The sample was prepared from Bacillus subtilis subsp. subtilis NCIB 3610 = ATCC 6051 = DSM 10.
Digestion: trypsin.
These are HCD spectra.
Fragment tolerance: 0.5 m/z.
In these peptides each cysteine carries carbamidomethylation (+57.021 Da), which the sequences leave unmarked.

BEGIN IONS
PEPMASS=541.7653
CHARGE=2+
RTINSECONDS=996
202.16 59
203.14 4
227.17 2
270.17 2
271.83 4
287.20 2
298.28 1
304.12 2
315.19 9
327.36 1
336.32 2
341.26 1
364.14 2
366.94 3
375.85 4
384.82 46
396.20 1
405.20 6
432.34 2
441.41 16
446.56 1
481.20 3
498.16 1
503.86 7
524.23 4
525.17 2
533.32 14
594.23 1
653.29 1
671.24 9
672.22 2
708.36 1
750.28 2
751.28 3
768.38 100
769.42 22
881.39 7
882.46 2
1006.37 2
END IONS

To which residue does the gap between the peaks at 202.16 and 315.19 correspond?
The gap equals 113.03 and corresponds to leucine or isoleucine (L/I), which has a residue mass of 113.08.

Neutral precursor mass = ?
Taking the proton mass 1.00728 off the m/z and then multiplying by 2 gives 1081.516 Da.

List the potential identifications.
1) SNLPEHTER	99%

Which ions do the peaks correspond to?
304.12 = y2, 405.20 = y3, 271.83 = y4²⁺, 671.24 = y5, 768.38 = y6, 384.82 = y6²⁺, 881.39 = y7, 441.41 = y7²⁺, 202.16 = b2, 315.19 = b3, 653.29 = y5-H2O, 750.28 = y6-H2O, 375.85 = y6-H2O²⁺, 672.22 = y5 iso1, 769.42 = y6 iso1, 882.46 = y7 iso1

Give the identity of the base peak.
The peak at m/z 768.38 is assigned to y6, which represents the last 6 residues (PEHTER), charge 1+.

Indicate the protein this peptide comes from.
N-acetyl-S-alkylcysteine sulfoxide monooxygenase (cmoJ, O34974), residues 140 to 148.

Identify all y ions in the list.
y2, y3, y4, y5, y6 and y7.

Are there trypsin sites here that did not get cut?
None were missed.